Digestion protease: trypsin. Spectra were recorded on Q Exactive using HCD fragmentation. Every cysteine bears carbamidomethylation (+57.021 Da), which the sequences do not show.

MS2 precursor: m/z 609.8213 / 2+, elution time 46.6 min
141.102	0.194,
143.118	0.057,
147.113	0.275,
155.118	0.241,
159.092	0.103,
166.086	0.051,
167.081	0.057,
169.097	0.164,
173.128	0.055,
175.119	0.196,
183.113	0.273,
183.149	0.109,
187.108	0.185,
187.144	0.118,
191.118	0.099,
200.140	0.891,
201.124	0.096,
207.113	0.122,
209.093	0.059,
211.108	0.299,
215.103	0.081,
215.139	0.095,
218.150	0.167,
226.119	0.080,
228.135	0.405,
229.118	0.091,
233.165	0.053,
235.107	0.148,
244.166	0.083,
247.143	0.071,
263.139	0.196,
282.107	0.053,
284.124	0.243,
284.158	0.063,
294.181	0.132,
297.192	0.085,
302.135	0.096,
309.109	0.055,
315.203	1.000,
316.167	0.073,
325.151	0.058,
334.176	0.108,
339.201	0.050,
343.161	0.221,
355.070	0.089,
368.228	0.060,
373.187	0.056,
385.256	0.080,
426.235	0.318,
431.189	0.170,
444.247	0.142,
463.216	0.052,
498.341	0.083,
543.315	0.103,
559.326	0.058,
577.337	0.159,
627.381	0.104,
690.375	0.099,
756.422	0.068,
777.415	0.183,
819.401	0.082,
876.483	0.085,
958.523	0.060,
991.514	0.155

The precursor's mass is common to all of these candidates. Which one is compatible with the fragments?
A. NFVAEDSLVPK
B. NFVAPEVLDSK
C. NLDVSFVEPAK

Choose C, NLDVSFVEPAK.

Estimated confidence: very strong, 99%
Assignments:
147.113 → y1
218.150 → y2
315.203 → y3
444.247 → y4
543.315 → y5
777.415 → y7
876.483 → y8
991.514 → y9
228.135 → b2
343.161 → b3
201.124 → y2-17
297.192 → y3-18
426.235 → y4-18
211.108 → b2-17
325.151 → b3-18
200.140 → a2
141.102 → int PA-28
169.097 → int PA
187.108 → int VS
207.113 → int SF-28
215.103 → int DV
229.118 → int LD
235.107 → int SF
247.143 → int FV
284.124 → int DVS-18
302.135 → int DVS
316.167 → int VSF-18
334.176 → int VSF
463.216 → int SFVE